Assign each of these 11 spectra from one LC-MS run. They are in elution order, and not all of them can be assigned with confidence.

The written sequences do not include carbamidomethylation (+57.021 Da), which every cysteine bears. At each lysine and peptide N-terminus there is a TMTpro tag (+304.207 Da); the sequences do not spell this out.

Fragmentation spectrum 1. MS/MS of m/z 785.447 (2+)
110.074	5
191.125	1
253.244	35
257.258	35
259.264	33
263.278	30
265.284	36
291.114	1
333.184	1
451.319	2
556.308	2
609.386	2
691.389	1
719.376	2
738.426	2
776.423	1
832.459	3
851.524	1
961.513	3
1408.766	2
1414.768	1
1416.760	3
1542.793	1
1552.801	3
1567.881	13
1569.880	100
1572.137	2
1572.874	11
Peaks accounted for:
mz,ion
451.32,y1+ +K
609.39,y3+ +GT
738.43,y4+ +E
851.52,y5+ +I
556.31,b2+ +HN
719.38,b3+ +Y
832.46,b4+ +I
961.51,b5+ +E
691.39,a3+
1569.88,precursor+
110.07,H immonium
Assignment: HNYIEGTK - very likely, 90%

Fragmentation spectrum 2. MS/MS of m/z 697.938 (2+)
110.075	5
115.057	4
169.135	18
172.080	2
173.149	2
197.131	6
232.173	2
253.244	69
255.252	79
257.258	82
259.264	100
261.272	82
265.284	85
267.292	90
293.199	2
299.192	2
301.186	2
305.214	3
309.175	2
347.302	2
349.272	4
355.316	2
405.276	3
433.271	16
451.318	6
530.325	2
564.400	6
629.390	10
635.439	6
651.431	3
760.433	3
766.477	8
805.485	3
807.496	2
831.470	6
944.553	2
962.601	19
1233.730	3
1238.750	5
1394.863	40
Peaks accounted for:
mz,ion
451.32,y1+ +K
564.40,y2+ +I
635.44,y3+ +A
766.48,y4+ +M
962.60,y6+ +PV
433.27,b1+ +Q
530.33,b2+ +P
629.39,b3+ +V
760.43,b4+ +M
831.47,b5+ +A
944.55,b6+ +I
405.28,a1+
1394.86,precursor+
305.21,cleaved tag
Assignment: QPVMAIK - very likely, 90%

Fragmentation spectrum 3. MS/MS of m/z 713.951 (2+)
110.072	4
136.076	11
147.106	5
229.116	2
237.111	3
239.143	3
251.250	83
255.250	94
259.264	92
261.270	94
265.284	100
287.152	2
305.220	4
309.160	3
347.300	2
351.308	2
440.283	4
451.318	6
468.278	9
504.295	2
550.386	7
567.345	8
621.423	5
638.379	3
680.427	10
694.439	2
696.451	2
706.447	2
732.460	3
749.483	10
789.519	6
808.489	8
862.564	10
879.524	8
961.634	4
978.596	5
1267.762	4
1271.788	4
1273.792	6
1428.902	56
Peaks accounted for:
mz,ion
451.32,y1+ +K
789.52,y4+ +LQP
468.28,b1+ +Y
638.38,b3+ +GL
879.52,b5+ +LQ
440.28,a1+
136.08,Y immonium
Assignment: YGLLQPK - toss-up, 45%; YGIPIGAK - toss-up, 40%
The evidence is split between these peptides.

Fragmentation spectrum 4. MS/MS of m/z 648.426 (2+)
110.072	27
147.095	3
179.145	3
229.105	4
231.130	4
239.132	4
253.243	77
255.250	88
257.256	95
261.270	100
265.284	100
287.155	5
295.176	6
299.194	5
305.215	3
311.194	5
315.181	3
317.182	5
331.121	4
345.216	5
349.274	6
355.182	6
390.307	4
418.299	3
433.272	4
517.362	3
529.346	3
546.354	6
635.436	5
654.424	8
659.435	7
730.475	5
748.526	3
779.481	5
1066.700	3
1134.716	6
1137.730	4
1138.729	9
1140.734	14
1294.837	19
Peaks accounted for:
mz,ion
529.35,y5+
779.48,y7+ +HI
418.30,b1+ +L
517.36,b2+ +V
654.42,b3+ +H
390.31,a1+
110.07,H immonium
305.22,cleaved tag
Assignment: LVHIIGALR - likely, 65%; LVHALLGLR - long shot, 25%
The evidence is split between these peptides.

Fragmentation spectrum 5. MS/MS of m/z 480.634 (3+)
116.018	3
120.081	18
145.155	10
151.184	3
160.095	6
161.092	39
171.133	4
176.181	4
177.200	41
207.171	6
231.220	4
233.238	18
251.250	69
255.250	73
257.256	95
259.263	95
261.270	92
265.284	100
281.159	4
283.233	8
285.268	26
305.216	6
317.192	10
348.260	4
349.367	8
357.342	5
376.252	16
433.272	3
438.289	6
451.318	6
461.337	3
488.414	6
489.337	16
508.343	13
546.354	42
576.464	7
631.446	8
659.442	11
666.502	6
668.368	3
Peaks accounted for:
mz,ion
451.32,y1+ +K
508.34,y2+ +G
668.37,y3+ +C
376.25,b1+ +A
489.34,b2+ +L
546.35,b3+ +G
659.44,b4+ +I
348.26,a1+
461.34,a2+
631.45,a4+
305.22,cleaved tag
Assignment: ALGILCGK - very likely, 90%

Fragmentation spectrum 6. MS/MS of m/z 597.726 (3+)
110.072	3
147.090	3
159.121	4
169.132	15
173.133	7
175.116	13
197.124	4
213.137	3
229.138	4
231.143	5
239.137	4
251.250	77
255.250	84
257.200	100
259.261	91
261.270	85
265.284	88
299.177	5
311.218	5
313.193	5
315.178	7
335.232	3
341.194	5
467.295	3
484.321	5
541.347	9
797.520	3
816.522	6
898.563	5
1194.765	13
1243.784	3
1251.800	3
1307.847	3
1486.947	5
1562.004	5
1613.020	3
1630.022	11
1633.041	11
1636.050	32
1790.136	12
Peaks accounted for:
mz,ion
175.12,y1+ +R
484.32,y4+ +PVL
797.52,y7+ +SIL
898.56,y8+ +T
541.35,b5++
1194.77,b6+ +I
1307.85,b7+ +L
467.30,y4-NH3+
1486.95,b9-NH3+
Assignment: KGVTSILPVLR - very likely, 90%

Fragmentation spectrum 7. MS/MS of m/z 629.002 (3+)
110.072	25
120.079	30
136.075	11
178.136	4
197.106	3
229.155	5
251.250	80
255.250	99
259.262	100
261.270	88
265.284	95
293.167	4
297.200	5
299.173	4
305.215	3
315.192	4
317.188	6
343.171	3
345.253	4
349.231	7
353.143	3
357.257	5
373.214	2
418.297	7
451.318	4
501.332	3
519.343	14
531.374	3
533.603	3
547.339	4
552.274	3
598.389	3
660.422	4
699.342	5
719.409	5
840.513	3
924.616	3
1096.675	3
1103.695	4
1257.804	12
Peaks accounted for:
mz,ion
552.27,y4+
699.34,y5+ +F
418.30,b1+ +L
519.34,b2+ +T
501.33,b2-H2O+
598.39,b3-H2O+
110.07,H immonium
120.08,F immonium
305.22,cleaved tag
Assignment: LTPQAFSHFTFER - very likely, 90%

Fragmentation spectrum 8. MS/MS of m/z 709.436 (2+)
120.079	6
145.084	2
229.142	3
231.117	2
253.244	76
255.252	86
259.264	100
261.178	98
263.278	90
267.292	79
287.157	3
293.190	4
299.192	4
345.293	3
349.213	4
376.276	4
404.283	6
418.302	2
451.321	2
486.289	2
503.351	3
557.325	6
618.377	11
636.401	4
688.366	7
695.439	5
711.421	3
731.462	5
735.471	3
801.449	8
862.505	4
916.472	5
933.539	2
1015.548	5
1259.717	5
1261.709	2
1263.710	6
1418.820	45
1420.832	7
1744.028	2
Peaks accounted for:
mz,ion
451.32,y1+ +K
695.44,y3+ +PF
418.30,b1+ +L
120.08,F immonium
Assignment: LTGFPFK - very likely, 90%

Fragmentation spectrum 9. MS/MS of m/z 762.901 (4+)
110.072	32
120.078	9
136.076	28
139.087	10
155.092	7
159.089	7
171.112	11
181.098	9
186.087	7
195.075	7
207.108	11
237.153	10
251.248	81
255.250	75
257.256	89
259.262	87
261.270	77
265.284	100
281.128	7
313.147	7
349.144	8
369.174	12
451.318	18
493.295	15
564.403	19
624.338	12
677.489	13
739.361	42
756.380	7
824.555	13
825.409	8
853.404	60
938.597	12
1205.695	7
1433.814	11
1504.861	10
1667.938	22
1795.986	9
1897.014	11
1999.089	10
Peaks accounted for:
mz,ion
451.32,y1+ +K
564.40,y2+ +L
677.49,y3+ +I
824.56,y4+ +F
938.60,y5+ +N
1433.81,y9+
1504.86,y10+ +A
1667.94,y11+ +Y
1795.99,y12+ +Q
1897.01,y13+ +T
493.30,b2+ +ST
624.34,b3+ +M
739.36,b4+ +D
853.40,b5+ +N
825.41,a5+
110.07,H immonium
120.08,F immonium
136.08,Y immonium
Assignment: STMDNPTTTQYANLMHNFILK - near certain, 99%

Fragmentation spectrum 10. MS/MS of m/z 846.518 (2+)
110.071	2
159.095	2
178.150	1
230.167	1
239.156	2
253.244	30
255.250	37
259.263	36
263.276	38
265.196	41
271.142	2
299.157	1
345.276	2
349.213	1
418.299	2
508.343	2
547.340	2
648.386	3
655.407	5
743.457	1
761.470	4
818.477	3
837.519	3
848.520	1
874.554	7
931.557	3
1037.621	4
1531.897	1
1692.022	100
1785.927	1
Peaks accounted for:
mz,ion
508.34,y2+ +GK
655.41,y3+ +F
818.48,y4+ +Y
931.56,y5+ +L
418.30,b1+ +L
547.34,b2+ +E
648.39,b3+ +T
761.47,b4+ +I
874.55,b5+ +L
1037.62,b6+ +Y
743.46,b4-H2O+
837.52,precursor-H2O++
1692.02,precursor+
Assignment: LETILYFGK - very likely, 90%

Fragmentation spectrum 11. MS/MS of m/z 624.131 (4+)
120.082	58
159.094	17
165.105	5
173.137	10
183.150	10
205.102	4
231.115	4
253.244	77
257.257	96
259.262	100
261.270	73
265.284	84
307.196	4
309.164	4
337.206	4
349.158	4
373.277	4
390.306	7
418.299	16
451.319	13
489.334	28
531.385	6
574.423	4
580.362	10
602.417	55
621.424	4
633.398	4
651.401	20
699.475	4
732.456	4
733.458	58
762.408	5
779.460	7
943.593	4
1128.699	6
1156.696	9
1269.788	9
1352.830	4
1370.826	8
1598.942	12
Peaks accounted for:
mz,ion
451.32,y1+ +K
1156.70,b8+
1269.79,b9+ +L
1370.83,b10+ +T
1598.94,b12+ +LD
1352.83,b10-H2O+
733.46,b11-H2O++
1128.70,a8+
Assignment: VRIPEGTVLTLDMLTVK - very likely, 90%
Probable second peptide in the scan: IALMPLFQAEK/3 at m/z 623.71, with b2+ 489.33, y2+ 580.36, b3+ 602.42, y3+ 651.40, y4+ 779.46, b6+ 943.59

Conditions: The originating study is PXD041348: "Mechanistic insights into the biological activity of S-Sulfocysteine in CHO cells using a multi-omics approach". Taxon: Cricetulus griseus. Cell pellets lysed in RIPA, reduced/alkylated, on-bead trypsin digestion (KingFisher), TMTpro 16plex labeling, mixed, high-pH reversed-phase fractionation; nanoLC on Aurora C18 column with timsTOF Pro in DDA-PASEF positive mode. Conditions of this sample: run type: fraction series; strain: CHO-K1 GS; material: cells; extract: tryptic peptides, high pH reversed-phase fraction; fraction: fraction 4. The digestion used trypsin. Data acquired on timsTOF Pro.